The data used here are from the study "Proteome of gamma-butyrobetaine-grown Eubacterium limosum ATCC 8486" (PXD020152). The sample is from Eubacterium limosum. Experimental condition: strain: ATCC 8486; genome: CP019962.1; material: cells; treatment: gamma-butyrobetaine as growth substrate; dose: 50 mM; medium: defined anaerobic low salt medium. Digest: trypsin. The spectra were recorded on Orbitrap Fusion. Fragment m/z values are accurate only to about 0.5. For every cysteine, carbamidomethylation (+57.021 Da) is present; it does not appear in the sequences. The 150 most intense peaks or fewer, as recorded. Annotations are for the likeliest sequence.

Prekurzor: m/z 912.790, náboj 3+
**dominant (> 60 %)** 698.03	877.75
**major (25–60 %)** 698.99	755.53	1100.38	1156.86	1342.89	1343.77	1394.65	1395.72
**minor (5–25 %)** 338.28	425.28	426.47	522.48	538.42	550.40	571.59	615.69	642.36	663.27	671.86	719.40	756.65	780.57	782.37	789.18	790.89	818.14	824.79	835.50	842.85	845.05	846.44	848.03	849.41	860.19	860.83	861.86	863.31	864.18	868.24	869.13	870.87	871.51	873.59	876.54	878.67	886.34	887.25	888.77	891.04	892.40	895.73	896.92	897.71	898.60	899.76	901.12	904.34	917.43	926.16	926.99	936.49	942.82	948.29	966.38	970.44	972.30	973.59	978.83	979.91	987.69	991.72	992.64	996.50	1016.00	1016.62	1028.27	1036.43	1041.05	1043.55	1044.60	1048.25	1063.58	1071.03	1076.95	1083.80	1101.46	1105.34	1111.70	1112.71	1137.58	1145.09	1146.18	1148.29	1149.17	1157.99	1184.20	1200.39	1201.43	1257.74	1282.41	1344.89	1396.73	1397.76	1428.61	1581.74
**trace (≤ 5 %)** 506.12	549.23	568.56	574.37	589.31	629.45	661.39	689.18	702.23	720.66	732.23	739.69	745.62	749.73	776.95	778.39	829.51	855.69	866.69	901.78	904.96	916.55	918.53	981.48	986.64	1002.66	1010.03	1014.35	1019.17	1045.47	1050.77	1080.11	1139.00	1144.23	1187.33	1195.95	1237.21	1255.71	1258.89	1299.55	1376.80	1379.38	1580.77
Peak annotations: 338.28: y2 +YR, 425.28: y3 +S, 538.42: y4 +L, 780.57: y6 +EI, 996.50: y8 +SE, 1111.70: y9 +D, 1394.65: y11 +PW, 698.03: y11 2+, 1580.77: y13 +GE, 790.89: y13 2+, 1048.25: y18 2+, 642.36: b6, 755.53: b7 +L, 986.64: b9 +CA, 1342.89: b13, 671.86: b13 2+, 870.87: b16 2+ +PWD, 1100.38: b20 2+, 1043.55: b10 or b19 2+, 1156.86: b21 2+ or b11, 426.47: y3 isotope, 756.65: b7 isotope, 1343.77: b13 isotope, 1395.72: y11 isotope
Peptide: KLSELALCAGLGEPWDSEEILSYR
Reliability: 99%
Chemical formula: C121H190N30O40S
Calculated mass: 2735.3476 Da
Cleavages seen: 11 of 23
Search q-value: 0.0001
Precursor neutral mass: 2735.348 Da